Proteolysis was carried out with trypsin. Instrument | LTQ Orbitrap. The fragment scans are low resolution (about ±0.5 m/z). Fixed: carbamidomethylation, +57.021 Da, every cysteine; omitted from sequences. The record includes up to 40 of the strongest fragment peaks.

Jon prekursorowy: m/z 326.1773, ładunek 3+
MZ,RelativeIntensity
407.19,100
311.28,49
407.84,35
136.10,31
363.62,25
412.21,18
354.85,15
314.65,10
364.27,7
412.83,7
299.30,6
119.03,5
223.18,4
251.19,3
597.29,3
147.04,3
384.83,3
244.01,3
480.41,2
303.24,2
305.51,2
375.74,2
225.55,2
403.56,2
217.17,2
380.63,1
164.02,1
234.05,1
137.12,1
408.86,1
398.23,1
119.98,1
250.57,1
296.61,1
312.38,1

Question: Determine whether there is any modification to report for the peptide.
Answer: Modifications to report: none.

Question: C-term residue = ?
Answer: R, arginine.

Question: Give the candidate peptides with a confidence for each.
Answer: YSEFFKR
Match confidence: near certain, 98%
Other contenders: n/a

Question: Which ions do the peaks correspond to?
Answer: y2 at 303.24; y4 at 597.29; y4^2+ at 299.30; y5^2+ at 363.62; y6^2+ at 407.19; b2 at 251.19; y5-H2O^2+ at 354.85; a2 at 223.18; Imm-Y at 136.10

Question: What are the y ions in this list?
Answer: y2, y4, y5 and y6.

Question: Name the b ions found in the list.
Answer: b2.

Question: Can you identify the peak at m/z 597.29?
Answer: Assignment for m/z 597.29: y4, i.e. the last 4 residues (FFKR), charge 1+.

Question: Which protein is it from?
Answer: Os03g0661600 protein (Os03g0661600, A0A0P0W1B6), residues 244 to 250; it is shared, with other genes numbering 2.